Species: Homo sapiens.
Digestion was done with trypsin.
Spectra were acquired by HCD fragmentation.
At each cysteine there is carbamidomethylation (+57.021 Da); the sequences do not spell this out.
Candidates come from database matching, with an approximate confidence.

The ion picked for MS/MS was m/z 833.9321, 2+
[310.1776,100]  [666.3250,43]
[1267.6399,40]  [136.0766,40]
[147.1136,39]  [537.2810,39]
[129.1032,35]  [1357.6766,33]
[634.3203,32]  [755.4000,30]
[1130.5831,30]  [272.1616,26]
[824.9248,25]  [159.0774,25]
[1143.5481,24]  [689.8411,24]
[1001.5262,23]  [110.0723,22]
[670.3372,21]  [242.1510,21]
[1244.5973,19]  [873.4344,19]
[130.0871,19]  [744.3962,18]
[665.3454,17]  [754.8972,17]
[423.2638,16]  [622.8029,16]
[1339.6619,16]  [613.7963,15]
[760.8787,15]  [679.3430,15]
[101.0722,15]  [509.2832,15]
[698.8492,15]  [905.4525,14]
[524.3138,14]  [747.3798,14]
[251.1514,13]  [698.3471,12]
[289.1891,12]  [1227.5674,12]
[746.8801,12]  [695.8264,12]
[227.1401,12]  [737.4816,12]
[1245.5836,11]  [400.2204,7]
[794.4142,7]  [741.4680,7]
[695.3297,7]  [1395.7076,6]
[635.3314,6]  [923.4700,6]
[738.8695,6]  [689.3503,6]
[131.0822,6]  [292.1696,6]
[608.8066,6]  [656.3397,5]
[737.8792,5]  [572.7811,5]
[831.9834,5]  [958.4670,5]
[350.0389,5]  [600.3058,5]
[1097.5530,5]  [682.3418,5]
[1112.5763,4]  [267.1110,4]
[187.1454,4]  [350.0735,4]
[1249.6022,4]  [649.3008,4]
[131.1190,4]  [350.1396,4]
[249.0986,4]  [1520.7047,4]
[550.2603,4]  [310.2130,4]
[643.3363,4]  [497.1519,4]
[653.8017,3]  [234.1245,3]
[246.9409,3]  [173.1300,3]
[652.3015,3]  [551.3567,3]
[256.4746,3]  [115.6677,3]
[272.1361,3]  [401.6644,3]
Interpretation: SALQHEKEGYTIYK
Probability: 99%
Alternative assignments: n/a
Modifications: none; Bonds covered: 11 of 13; Taxon: Homo sapiens; Measured neutral mass: 1665.850 Da; Residues the ladder does not order: S1-A2, G9-Y10
Explained peaks:
* 147.1136 = y1
* 310.1776 = y2
* 423.2638 = y3
* 524.3138 = y4
* 744.3962 = y6
* 873.4344 = y7
* 1001.5262 = y8
* 1130.5831 = y9
* 1267.6399 = y10
* 634.3203 = y10^2+
* 1395.7076 = y11
* 698.3471 = y11^2+
* 754.8972 = y12^2+
* 159.0774 = b2
* 272.1616 = b3
* 400.2204 = b4
* 537.2810 = b5
* 666.3250 = b6
* 794.4142 = b7
* 923.4700 = b8
* 1143.5481 = b10
* 1244.5973 = b11
* 622.8029 = b11^2+
* 1357.6766 = b12
* 679.3430 = b12^2+
* 760.8787 = b13^2+
* 129.1032 = y1-H2O
* 130.0871 = y1-NH3
* 292.1696 = y2-H2O
* 670.3372 = y5-NH3
* 1112.5763 = y9-H2O
* 689.3503 = y11-H2O^2+
* 689.8411 = y11-NH3^2+
* 649.3008 = b6-NH3
* 905.4525 = b8-H2O
* 1227.5674 = b11-NH3
* 613.7963 = b11-H2O^2+
* 1339.6619 = b12-H2O
* 131.0822 = a2
* 509.2832 = a5
* 824.9248 = prec-H2O^2+
* 242.1510 = internal-LQ
* 249.0986 = internal-HE-H2O
* 267.1110 = internal-HE
* 101.0722 = imm. Q
* 110.0723 = imm. H
* 136.0766 = imm. Y
* 698.8492 = y11^2+ M+1
* 755.4000 = y12^2+ M+1